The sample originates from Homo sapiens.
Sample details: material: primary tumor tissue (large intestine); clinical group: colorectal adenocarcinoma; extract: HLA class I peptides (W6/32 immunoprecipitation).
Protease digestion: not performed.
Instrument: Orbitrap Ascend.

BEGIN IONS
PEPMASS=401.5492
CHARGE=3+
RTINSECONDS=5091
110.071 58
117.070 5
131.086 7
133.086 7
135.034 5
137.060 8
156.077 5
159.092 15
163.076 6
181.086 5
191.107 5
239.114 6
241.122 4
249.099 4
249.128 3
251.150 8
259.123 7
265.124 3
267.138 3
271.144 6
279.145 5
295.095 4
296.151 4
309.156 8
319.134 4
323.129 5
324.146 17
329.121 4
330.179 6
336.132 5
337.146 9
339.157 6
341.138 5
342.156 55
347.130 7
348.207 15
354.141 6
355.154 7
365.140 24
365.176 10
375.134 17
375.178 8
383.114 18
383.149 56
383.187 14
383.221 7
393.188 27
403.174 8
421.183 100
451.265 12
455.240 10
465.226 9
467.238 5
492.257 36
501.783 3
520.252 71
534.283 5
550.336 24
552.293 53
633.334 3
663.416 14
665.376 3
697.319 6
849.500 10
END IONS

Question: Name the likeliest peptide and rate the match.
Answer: {"EATHVLPLHW": "99%"}

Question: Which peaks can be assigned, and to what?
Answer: imm. H at 110.07 | imm. W at 159.09 | internal TH at 239.11 | internal LH at 251.15 | y2-H2O+ at 324.15 | y2+ at 342.16 | b4-H2O+ at 421.18 | y3+ at 455.24 | y8++ at 501.78 | b5-H2O+ at 520.25 | y4-H2O+ at 534.28 | y4+ at 552.29 | b6-H2O+ at 633.33 | y5+ at 665.38
Probable second peptide in the scan: SEHWLVRIY, charge 3, m/z 401.55; its peaks: b3+ at 354.14 | y3+ at 451.27 | y4+ at 550.34 | y5+ at 663.42 | y6+ at 849.50